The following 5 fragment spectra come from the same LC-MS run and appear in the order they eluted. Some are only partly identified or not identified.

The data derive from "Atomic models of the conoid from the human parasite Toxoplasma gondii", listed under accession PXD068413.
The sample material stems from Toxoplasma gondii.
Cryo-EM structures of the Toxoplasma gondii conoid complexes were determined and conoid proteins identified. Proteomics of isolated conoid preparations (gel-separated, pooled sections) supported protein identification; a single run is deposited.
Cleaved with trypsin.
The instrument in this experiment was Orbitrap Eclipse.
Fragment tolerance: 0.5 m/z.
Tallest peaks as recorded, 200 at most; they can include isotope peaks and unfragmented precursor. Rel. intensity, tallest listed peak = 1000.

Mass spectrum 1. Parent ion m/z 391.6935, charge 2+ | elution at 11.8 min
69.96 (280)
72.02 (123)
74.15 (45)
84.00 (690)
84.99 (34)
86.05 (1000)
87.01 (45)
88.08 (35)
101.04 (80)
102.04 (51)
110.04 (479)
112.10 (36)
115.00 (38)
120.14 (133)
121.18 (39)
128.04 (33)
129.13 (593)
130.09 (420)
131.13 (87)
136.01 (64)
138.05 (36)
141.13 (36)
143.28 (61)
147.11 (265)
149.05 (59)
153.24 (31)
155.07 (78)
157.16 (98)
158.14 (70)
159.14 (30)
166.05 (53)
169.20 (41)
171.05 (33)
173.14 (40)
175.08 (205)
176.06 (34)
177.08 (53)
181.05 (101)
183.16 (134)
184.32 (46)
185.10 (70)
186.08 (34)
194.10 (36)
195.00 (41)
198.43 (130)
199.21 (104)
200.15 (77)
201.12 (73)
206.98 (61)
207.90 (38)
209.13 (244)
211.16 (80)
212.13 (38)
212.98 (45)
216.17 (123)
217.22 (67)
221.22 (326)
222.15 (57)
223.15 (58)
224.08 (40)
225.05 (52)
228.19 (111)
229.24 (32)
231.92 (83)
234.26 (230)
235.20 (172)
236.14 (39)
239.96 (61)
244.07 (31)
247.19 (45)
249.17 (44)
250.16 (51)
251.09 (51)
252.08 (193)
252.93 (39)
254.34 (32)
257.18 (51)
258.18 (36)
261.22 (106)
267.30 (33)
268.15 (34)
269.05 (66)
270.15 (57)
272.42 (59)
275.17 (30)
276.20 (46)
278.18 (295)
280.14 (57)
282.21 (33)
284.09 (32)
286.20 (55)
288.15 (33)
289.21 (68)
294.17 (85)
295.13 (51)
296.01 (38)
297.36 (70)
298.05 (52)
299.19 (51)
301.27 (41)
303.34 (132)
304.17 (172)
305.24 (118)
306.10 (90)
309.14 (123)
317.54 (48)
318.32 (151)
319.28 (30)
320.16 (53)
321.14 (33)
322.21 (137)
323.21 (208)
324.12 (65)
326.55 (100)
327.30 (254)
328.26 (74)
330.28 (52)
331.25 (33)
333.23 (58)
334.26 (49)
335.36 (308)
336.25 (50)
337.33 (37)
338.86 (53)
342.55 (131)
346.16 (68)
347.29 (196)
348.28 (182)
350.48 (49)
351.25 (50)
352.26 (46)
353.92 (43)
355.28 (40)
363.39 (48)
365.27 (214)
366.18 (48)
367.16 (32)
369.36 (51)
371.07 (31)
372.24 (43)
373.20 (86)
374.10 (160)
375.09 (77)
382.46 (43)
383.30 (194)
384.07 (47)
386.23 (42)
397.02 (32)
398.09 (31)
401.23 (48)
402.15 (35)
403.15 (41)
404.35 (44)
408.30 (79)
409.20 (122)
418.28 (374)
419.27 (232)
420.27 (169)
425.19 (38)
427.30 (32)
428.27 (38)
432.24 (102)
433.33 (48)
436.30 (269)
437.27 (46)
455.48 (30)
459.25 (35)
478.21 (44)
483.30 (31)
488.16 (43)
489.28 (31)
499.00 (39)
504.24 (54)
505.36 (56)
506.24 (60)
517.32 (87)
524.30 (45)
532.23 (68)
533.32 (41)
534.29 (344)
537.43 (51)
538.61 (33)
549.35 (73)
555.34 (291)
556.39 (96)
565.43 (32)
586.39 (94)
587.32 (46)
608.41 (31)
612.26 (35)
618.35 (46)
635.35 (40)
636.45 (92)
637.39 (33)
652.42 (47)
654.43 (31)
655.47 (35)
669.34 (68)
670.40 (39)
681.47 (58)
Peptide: no confident match
Precursor neutral mass: 781.372 Da

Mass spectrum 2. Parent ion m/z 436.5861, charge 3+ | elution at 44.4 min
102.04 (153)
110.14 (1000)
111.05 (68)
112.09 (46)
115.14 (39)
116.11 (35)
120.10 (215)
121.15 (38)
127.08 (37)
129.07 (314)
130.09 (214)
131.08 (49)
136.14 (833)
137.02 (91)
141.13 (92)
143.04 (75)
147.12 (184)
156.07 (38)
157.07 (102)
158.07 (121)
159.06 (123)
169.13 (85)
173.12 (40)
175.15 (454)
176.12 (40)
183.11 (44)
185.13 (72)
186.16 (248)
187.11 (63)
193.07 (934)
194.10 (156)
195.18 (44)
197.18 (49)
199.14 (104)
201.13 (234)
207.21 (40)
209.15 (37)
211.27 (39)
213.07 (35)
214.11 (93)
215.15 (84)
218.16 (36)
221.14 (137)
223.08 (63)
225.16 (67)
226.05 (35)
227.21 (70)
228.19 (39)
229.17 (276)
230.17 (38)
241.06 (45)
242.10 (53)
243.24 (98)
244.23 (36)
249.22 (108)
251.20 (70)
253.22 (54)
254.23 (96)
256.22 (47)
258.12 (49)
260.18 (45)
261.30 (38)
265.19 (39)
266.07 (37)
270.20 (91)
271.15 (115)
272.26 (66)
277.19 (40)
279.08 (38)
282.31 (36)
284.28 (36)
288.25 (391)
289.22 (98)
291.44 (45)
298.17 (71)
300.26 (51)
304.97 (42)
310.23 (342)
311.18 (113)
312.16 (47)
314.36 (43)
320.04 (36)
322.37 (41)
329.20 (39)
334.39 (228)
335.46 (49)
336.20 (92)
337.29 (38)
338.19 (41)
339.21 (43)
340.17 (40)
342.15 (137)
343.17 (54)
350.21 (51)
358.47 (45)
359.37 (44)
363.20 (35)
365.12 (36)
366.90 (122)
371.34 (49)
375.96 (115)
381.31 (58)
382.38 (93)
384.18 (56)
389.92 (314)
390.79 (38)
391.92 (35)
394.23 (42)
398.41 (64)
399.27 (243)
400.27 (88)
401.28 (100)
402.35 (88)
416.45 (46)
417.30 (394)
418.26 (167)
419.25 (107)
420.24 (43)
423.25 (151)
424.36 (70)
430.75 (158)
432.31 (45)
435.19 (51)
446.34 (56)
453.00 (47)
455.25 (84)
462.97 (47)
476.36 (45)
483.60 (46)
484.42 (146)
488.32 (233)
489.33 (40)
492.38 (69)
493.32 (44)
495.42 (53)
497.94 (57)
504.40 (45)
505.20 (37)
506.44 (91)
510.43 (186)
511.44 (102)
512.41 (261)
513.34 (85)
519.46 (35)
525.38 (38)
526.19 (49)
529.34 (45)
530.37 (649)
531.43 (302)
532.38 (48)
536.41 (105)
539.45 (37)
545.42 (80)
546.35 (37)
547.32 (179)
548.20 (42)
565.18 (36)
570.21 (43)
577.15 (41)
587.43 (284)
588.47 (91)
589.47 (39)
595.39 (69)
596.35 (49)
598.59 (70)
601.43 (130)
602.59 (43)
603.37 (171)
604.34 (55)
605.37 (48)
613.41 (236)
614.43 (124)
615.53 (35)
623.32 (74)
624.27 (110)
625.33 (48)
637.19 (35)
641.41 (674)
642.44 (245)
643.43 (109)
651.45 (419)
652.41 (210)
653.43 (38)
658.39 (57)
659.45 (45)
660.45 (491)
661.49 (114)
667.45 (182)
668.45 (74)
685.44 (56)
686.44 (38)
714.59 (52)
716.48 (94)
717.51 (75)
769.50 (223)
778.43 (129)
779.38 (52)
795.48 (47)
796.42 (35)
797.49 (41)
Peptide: RLELEHLELR
P(correct): 99%
Monoisotopic mass: 1306.7357 Da | Matched intensity: 25% | Cleavages seen: 7 of 9 | Precursor neutral mass: 1306.736 Da
Matched peaks: imm(H) at 110.14; a1 at 129.07; y1 at 175.15; b2 at 270.20; y2 at 288.25; y5^2+ at 334.39; b6^2+ at 389.92; y3 at 417.30; y7^2+ at 455.25; y4 at 530.37; y4 isotope at 531.43; b5 at 641.41; b5 isotope at 642.44; y5 at 667.45; y5 isotope at 668.45; b6 at 778.43; b6 isotope at 779.38

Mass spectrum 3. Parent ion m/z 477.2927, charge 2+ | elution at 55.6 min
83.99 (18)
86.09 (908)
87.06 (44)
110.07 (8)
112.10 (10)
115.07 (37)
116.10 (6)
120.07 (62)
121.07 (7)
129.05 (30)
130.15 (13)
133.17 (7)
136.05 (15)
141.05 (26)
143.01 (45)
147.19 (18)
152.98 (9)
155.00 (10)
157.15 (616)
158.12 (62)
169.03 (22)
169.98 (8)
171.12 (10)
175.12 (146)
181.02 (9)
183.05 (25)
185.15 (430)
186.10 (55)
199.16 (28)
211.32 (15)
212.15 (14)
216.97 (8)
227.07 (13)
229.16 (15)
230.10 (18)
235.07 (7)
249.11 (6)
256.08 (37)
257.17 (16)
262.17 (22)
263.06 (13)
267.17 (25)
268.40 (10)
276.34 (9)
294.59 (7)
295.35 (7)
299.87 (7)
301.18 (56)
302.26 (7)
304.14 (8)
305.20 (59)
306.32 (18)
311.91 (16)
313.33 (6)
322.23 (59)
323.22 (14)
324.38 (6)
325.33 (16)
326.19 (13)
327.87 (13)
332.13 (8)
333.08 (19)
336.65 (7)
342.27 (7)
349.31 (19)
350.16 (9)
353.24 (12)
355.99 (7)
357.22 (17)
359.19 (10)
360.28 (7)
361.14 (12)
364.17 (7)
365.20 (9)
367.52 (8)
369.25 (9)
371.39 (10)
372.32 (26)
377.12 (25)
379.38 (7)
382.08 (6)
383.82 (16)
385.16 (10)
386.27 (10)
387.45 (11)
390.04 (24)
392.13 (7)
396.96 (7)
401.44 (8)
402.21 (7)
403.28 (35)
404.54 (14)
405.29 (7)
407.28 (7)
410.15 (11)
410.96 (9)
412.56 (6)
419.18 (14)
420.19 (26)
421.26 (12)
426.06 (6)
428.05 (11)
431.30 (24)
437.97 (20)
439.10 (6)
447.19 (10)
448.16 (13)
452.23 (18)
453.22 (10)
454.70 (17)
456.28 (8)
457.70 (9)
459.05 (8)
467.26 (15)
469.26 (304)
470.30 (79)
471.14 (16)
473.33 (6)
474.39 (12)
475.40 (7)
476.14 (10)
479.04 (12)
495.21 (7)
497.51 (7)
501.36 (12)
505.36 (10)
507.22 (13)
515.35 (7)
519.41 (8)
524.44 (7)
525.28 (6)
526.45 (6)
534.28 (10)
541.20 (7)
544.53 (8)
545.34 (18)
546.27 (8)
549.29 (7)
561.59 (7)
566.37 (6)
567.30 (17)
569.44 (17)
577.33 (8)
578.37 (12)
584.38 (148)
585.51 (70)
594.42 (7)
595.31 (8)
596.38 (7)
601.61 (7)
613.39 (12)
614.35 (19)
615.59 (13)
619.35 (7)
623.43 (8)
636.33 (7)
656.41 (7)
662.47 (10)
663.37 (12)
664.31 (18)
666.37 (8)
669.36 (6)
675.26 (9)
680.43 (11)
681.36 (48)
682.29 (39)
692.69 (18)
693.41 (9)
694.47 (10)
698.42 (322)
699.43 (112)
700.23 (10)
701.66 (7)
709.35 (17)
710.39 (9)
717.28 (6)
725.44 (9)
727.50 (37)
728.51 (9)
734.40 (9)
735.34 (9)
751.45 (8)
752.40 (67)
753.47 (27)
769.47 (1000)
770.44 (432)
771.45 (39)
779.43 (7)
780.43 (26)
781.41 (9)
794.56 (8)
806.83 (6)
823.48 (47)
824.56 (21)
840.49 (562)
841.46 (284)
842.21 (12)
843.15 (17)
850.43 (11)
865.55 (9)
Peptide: no peptide assigned
Precursor neutral mass: 952.571 Da

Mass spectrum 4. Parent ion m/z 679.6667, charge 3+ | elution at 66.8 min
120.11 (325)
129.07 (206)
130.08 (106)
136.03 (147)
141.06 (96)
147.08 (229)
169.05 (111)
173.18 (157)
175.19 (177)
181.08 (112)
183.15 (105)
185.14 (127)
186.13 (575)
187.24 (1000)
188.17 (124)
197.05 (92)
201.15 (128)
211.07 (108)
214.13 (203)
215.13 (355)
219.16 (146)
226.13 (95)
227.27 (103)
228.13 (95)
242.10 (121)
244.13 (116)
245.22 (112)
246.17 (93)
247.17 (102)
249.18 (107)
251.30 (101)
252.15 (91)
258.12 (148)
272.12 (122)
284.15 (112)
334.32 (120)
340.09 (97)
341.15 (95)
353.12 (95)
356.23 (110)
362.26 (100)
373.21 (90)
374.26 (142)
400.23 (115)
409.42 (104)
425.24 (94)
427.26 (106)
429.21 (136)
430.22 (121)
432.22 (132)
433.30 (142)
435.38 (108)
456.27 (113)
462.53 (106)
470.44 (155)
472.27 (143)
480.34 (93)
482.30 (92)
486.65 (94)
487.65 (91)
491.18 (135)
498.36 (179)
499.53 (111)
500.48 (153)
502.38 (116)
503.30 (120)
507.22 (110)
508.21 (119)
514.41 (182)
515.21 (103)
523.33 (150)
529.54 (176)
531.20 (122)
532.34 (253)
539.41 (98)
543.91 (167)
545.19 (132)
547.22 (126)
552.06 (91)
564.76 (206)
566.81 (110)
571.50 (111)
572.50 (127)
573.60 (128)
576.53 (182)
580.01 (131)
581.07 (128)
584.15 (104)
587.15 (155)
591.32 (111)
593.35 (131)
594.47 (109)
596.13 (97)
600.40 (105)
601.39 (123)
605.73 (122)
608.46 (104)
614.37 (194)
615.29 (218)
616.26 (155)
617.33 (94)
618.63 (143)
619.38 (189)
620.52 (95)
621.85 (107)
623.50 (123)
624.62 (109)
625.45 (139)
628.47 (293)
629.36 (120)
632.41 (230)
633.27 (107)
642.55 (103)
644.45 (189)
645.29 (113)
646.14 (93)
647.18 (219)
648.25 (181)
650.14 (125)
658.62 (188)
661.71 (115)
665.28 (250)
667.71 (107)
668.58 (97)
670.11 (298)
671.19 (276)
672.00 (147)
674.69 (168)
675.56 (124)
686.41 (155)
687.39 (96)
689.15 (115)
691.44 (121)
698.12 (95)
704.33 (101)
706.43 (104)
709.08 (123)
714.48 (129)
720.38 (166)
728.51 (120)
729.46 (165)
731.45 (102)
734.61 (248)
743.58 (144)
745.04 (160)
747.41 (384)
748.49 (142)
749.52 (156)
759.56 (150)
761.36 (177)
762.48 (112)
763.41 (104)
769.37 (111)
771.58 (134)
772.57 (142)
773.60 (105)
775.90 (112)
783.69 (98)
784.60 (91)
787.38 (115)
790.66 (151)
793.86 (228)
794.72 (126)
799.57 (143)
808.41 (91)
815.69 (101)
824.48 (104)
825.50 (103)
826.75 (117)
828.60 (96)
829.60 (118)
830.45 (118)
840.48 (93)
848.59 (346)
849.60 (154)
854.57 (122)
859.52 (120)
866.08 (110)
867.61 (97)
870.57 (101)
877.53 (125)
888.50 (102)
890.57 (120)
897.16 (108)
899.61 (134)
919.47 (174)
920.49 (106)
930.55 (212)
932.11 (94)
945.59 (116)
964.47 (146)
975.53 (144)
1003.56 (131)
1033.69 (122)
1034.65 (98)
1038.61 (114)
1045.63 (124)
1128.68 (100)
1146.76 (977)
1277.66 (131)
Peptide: no reliable match
Precursor neutral mass: 2035.978 Da

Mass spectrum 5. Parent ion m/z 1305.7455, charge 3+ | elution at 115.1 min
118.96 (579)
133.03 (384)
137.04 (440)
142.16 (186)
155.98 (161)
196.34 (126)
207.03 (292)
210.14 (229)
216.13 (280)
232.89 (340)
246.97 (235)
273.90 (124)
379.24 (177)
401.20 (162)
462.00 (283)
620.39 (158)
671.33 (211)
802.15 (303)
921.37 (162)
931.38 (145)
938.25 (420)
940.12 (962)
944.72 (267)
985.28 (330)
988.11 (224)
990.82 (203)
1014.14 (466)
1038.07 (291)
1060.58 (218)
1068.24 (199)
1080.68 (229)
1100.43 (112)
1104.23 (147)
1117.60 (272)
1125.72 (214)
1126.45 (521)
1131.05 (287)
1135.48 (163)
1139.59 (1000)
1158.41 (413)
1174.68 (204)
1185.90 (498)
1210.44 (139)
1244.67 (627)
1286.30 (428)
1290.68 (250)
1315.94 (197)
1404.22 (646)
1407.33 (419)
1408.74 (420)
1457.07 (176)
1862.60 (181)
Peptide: not identified
Precursor neutral mass: 3914.215 Da